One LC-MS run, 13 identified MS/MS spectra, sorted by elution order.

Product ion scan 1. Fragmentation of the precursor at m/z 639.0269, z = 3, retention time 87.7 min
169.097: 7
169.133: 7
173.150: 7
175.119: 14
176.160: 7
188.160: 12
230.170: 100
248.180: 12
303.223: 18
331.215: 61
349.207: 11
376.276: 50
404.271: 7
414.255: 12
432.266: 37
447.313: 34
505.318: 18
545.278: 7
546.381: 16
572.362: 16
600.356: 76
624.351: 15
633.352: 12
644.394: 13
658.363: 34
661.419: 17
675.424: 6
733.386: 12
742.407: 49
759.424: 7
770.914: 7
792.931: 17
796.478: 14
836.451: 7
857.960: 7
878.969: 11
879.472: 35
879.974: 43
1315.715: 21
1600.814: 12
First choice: (tmt)-TTPAPVNQTDREK(tmt)
Certainty: secure
Other candidates: -
Chemical formula: C76[13C]8H141N21[15N]2O27
Bond coverage: 7 of 12
Annotated peaks:
tag ion: 230.170
b4+: 600.356
b1+: 331.215
y1+: 376.276
y11++: 742.407
b2+: 432.266
y9++: 658.363
y9+: 1315.715
a1+: 303.223
y2+: 505.318
y3+: 661.419
y12++: 792.931
a4+: 572.362
b6+: 796.478
y3-NH3+: 644.394
b2-H2O+: 414.255
precursor-NH3+++: 633.352
a2+: 404.271
y4-NH3+: 759.424
int. PA: 169.097

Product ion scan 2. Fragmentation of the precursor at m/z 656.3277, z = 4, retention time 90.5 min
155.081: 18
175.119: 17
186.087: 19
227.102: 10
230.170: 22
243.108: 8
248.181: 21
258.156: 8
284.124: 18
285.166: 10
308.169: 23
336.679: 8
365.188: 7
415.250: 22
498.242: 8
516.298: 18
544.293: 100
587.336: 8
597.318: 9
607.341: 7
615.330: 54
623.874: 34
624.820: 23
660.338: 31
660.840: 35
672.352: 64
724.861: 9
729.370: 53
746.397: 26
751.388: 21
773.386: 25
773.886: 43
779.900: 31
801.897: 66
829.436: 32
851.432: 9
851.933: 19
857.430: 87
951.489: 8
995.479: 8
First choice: (tmt)-ANEAGGQVGPEAPRPPETSPEM(ox)R
Certainty: probable
Other candidates: -
Chemical formula: C106[13C]4H177N32[15N]O39S
Bond coverage: 7 of 22
Annotated peaks:
b3+: 544.293
b7+: 857.430
b5+: 672.352
b4+: 615.330
b6+: 729.370
b14-NH3++: 773.886
a7+: 829.436
b2+: 415.250
tag ion: 230.170
int. GQ: 186.087
int. GPE: 284.124
int. GP: 155.081
a3+: 516.298
y1+: 175.119
int. PE: 227.102
b4-H2O+: 597.318
y19-H2O++: 995.479
y2-CH4SO+: 258.156
int. GGQ: 243.108
a4+: 587.336

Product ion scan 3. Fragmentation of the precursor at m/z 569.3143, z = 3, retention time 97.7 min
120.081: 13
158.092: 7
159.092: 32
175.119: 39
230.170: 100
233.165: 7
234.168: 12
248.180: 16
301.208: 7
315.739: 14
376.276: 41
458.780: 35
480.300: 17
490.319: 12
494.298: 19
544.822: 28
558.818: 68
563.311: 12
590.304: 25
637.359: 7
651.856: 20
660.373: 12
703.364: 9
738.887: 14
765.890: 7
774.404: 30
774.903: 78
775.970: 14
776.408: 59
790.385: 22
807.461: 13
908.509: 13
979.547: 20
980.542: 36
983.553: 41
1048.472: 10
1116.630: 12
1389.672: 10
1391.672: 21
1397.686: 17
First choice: (tmt)-AK(tmt)EEAEWQTR
Certainty: secure
Other candidates: -
Chemical formula: C69[13C]8H122N18[15N]2O23
Bond coverage: 7 of 9
Annotated peaks:
tag ion: 230.170
b6++: 558.818
y1+: 175.119
b4++: 458.780
Imm-W: 159.092
y4+: 590.304
y6+: 790.385
b7++: 651.856
b5++: 494.298
precursor-H2O+++: 563.311
b6+: 1116.630
y8+: 1048.472
y9++: 703.364
y1-NH3+: 158.092
b1+: 301.208

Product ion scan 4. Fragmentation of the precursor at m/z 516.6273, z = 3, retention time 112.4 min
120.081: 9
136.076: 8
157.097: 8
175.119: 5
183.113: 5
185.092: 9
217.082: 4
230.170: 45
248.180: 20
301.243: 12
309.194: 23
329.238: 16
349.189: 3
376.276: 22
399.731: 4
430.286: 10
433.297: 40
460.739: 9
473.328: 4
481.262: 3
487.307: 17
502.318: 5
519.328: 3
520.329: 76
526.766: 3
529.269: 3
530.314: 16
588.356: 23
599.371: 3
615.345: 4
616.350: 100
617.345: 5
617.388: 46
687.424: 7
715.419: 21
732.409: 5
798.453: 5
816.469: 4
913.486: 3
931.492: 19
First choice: (tmt)-VTGEVTDPSGK(tmt)
Certainty: secure
Other candidates: -
Chemical formula: C61[13C]8H116N14[15N]2O23
Bond coverage: 10 of 10
Annotated peaks:
b4+: 616.350
y3+: 520.329
y4+: 617.388
tag ion: 230.170
y2+: 433.297
a4+: 588.356
y4++: 309.194
y1+: 376.276
b5+: 715.419
b7+: 931.492
b3+: 487.307
b1+: 329.238
a1+: 301.243
b2+: 430.286
int. PS: 185.092
int. PS-CO: 157.097
a5+: 687.424
y3-H2O+: 502.318
b6-H2O+: 798.453
y5+: 732.409
b6+: 816.469
int. TD: 217.082
y4-H2O+: 599.371
b7-H2O+: 913.486

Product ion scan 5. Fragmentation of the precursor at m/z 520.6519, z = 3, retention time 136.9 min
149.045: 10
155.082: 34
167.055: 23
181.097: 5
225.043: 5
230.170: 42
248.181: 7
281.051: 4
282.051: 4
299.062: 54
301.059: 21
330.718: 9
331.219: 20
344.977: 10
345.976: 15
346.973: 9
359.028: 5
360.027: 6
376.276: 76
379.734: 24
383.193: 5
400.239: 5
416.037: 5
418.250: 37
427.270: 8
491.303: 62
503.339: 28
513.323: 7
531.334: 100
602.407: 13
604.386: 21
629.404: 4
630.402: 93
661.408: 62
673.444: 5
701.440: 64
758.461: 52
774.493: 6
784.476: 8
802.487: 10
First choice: (tmt)-TSLVATPGIDK(tmt)
Certainty: secure
Other candidates: -
Chemical formula: C64[13C]8H124N14[15N]2O21
Bond coverage: 10 of 10
Annotated peaks:
b3+: 531.334
b4+: 630.402
y1+: 376.276
b5+: 701.440
y2+: 491.303
y4+: 661.408
y5+: 758.461
tag ion: 230.170
b2+: 418.250
int. PG: 155.082
a3+: 503.339
y5++: 379.734
y3+: 604.386
b1+: 331.219
a4+: 602.407
b6+: 802.487
b6-H2O+: 784.476
b3-H2O+: 513.323
a6+: 774.493
a5+: 673.444
b2-H2O+: 400.239
int. PGID: 383.193

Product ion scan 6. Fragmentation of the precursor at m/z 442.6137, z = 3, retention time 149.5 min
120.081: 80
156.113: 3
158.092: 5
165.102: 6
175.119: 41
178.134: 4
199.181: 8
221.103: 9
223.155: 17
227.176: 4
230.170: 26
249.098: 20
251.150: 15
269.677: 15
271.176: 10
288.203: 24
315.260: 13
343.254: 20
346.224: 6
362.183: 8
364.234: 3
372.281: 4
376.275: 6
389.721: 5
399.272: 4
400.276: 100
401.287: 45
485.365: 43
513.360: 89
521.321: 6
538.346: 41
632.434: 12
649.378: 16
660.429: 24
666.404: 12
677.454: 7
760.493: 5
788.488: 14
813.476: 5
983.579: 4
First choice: (tmt)-IGIFQHIIR
Certainty: secure
Other candidates: -
Chemical formula: C60[13C]4H105N16[15N]O13
Bond coverage: 8 of 8
Annotated peaks:
b2+: 400.276
b3+: 513.360
Imm-F: 120.081
y3+: 401.287
a3+: 485.365
y4+: 538.346
y1+: 175.119
tag ion: 230.170
y2+: 288.203
b4+: 660.429
b1+: 343.254
int. HI-CO: 223.155
y5-NH3+: 649.378
int. HI: 251.150
y4++: 269.677
b5+: 788.488
a1+: 315.260
y5+: 666.404
a4+: 632.434
y2-NH3+: 271.176
int. II-CO: 199.181
y4-NH3+: 521.321
y6+: 813.476
y1-NH3+: 158.092
a5+: 760.493
a2+: 372.281
y8+: 983.579
int. II: 227.176
int. HII: 364.234

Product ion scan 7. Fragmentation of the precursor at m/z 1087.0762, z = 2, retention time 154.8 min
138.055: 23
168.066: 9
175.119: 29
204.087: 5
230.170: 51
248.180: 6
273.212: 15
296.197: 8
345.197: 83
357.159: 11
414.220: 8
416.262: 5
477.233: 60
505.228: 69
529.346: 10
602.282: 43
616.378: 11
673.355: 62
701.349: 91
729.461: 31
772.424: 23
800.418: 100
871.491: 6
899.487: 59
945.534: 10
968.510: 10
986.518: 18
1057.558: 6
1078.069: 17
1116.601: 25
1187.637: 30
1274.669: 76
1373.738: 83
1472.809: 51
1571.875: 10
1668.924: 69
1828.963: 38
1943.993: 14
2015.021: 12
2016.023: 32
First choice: (tmt)-DC(cam)PVVVSAGNSELSLQLR
Certainty: secure
Other candidates: -
Chemical formula: C89[13C]4H158N25[15N]O31S
Bond coverage: 14 of 17
Annotated peaks:
b5+: 800.418
b4+: 701.349
b1+: 345.197
y13+: 1373.738
y12+: 1274.669
b2+: 505.228
y16+: 1668.924
a4+: 673.355
a2+: 477.233
b6+: 899.487
y14+: 1472.809
tag ion: 230.170
b3+: 602.282
y17+: 1828.963
y6+: 729.461
y11+: 1187.637
y1+: 175.119
y10+: 1116.601
a5+: 772.424
b7+: 986.518
precursor-H2O++: 1078.069
y5+: 616.378
int. C(cam)PV: 357.159
y4+: 529.346
b7-H2O+: 968.510
y15+: 1571.875
y8+: 945.534
int. PVV: 296.197
a6+: 871.491
b8+: 1057.558
y3+: 416.262

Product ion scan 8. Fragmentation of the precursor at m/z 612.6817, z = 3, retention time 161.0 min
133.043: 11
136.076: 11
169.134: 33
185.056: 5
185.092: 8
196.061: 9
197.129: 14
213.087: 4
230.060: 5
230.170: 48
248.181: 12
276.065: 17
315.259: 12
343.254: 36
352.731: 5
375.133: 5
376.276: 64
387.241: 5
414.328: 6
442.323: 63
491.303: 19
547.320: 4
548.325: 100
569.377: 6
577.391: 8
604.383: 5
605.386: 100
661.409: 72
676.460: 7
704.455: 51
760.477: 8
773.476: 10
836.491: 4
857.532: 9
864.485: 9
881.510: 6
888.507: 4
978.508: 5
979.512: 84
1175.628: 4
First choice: (tmt)-LVYVC(cam)DPVLGDK(tmt)
Certainty: secure
Other candidates: -
Chemical formula: C78[13C]8H140N16[15N]2O23S
Bond coverage: 11 of 11
Annotated peaks:
b3+: 605.386
y3+: 548.325
b6+: 979.512
y4+: 661.409
y1+: 376.276
b2+: 442.323
b4+: 704.455
tag ion: 230.170
b1+: 343.254
int. PV-CO: 169.134
y2+: 491.303
int. C(cam)D: 276.065
int. PV: 197.129
a1+: 315.259
Imm-Y: 136.076
Imm-C(cam): 133.043
b5+: 864.485
y6+: 857.532
y5+: 760.477
a3+: 577.391
int. DP-CO: 185.092
a4+: 676.460
a2+: 414.328
int. VC(cam)D: 375.133
a5+: 836.491
int. DP: 213.087
b8+: 1175.628

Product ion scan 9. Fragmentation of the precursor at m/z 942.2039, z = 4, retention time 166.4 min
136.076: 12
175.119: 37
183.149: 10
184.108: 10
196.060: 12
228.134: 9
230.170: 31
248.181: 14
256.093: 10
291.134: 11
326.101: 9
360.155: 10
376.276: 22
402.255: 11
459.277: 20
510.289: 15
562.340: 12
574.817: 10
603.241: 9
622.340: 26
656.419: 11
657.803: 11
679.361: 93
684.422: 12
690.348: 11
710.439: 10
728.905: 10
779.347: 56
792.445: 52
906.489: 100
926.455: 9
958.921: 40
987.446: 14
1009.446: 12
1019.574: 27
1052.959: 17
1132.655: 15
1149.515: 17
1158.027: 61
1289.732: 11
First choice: (tmt)-TAGYGINILGM(ox)DPLSTPFDNEFYNGLC(cam)NRDR
Certainty: secure
Other candidates: -
Chemical formula: C161[13C]4H250N43[15N]O53S2
Bond coverage: 15 of 30
Annotated peaks:
b7+: 906.489
b5+: 679.361
y19++: 1158.027
y12++: 779.347
b6+: 792.445
y15++: 958.921
y1+: 175.119
tag ion: 230.170
b8+: 1019.574
b4+: 622.340
b3+: 459.277
y17++: 1052.959
y9-H2O+: 1149.515
b9+: 1132.655
y8-NH3+: 987.446
y16++: 1009.446
Imm-Y: 136.076
y10++: 657.803
b2+: 402.255
int. PFD: 360.155
int. PFDNE: 603.241
int. IN: 228.134

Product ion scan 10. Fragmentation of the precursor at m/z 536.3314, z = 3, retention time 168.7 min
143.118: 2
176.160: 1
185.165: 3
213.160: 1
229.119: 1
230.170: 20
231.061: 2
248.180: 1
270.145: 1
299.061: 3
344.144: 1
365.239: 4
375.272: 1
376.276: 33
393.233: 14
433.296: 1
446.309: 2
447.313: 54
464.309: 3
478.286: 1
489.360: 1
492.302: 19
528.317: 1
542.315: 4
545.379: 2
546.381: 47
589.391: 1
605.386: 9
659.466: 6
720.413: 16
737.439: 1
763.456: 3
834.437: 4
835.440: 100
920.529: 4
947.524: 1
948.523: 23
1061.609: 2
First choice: (tmt)-YVLDDLIVAK(tmt)
Certainty: secure
Other candidates: -
Chemical formula: C70[13C]8H129N13[15N]2O20
Bond coverage: 9 of 9
Annotated peaks:
b5+: 835.440
y2+: 447.313
y3+: 546.381
y1+: 376.276
b6+: 948.523
tag ion: 230.170
b2+: 492.302
b4+: 720.413
b1+: 393.233
b3+: 605.386
y4+: 659.466
a6+: 920.529
a1+: 365.239
int. VL-CO: 185.165
a2+: 464.309
b7+: 1061.609
int. DD: 231.061
int. LD: 229.119
int. LDD: 344.144
int. VL: 213.160

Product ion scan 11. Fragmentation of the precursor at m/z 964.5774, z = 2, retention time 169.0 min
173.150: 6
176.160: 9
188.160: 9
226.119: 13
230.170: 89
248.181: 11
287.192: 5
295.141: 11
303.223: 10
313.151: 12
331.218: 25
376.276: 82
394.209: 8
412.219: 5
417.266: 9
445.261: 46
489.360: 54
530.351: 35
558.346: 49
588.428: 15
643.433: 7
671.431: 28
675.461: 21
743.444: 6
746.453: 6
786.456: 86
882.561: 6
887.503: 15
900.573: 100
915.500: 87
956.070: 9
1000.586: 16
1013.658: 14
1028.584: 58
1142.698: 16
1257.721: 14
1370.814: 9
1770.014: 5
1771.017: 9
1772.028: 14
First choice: (tmt)-TNLLDELPQSVLK(tmt)
Certainty: secure
Other candidates: -
Chemical formula: C81[13C]8H152N18[15N]2O26
Bond coverage: 11 of 12
Annotated peaks:
y6+: 900.573
tag ion: 230.170
b6+: 915.500
b5+: 786.456
y1+: 376.276
b7+: 1028.584
y2+: 489.360
b3+: 558.346
b2+: 445.261
a3+: 530.351
b4+: 671.431
b1+: 331.218
y4+: 675.461
a7+: 1000.586
y8+: 1142.698
a6+: 887.503
y3+: 588.428
y9+: 1257.721
y7+: 1013.658
int. PQ: 226.119
int. PQS: 313.151
int. PQS-H2O: 295.141
a1+: 303.223
y10+: 1370.814
a2+: 417.266
precursor-NH3++: 956.070
a4+: 643.433
y6-H2O+: 882.561
int. PQSV: 412.219

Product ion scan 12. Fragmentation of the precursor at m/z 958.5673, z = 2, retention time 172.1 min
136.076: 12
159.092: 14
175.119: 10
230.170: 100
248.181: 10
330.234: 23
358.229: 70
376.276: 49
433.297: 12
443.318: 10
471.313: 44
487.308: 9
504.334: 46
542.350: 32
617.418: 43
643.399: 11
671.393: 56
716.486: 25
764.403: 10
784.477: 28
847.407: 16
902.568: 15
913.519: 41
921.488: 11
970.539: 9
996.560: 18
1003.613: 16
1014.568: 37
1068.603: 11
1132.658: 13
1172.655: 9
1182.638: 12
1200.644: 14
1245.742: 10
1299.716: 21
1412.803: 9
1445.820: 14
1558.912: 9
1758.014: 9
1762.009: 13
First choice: (tmt)-QLAELETWVIQK(tmt)
Certainty: secure
Other candidates: -
Chemical formula: C83[13C]8H148N18[15N]2O24
Bond coverage: 11 of 11
Annotated peaks:
tag ion: 230.170
b1+: 358.229
b4+: 671.393
y1+: 376.276
y2+: 504.334
b2+: 471.313
y3+: 617.418
b6+: 913.519
b7+: 1014.568
b3+: 542.350
b5+: 784.477
y4+: 716.486
a1+: 330.234
b9+: 1299.716
b7-H2O+: 996.560
y6+: 1003.613
y5+: 902.568
b8+: 1200.644
Imm-W: 159.092
y10+: 1445.820
y7+: 1132.658
b8-H2O+: 1182.638
a4+: 643.399
y8+: 1245.742
a2+: 443.318
y11+: 1558.912
b10+: 1412.803
a8+: 1172.655
y2-NH3+: 487.308

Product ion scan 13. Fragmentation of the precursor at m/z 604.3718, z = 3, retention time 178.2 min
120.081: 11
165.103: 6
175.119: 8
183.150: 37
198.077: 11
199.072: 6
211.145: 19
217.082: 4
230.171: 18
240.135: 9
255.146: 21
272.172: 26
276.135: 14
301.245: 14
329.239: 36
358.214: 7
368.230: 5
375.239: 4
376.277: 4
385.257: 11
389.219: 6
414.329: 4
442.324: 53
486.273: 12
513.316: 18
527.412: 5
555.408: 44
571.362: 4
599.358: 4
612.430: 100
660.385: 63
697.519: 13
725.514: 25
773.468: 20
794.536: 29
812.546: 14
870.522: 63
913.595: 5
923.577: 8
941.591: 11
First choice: (tmt)-VLLGLSEPIFQLPR
Certainty: secure
Other candidates: -
Chemical formula: C83[13C]4H144N19[15N]O21
Bond coverage: 13 of 13
Annotated peaks:
b4+: 612.430
y5+: 660.385
y7+: 870.522
b2+: 442.324
b3+: 555.408
int. PI-CO: 183.150
b1+: 329.239
b6-H2O+: 794.536
y2+: 272.172
b5+: 725.514
y2-NH3+: 255.146
y6+: 773.468
int. PI: 211.145
y4+: 513.316
tag ion: 230.171
a1+: 301.245
int. FQ: 276.135
b6+: 812.546
a5+: 697.519
int. PIFQ: 486.273
b7+: 941.591
Imm-F: 120.081
y3+: 385.257
y1+: 175.119
b7-H2O+: 923.577
int. PIF: 358.214
int. SE-H2O: 199.072
int. IFQ: 389.219
y3-NH3+: 368.230
a3+: 527.412
a7+: 913.595
int. PIFQL: 599.358
int. SE: 217.082
a2+: 414.329

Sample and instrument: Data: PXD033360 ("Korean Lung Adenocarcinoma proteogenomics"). The material is from Homo sapiens. Sample details: material: lung tissue; clinical group: never-smoker lung adenocarcinoma without EGFR or ALK alteration; extract: tryptic peptides, high-pH reversed-phase fraction, global proteome; fraction: 8. Digestion of the proteins employed trypsin. The mass spectrometer used was Q Exactive, with HCD as the fragmentation method.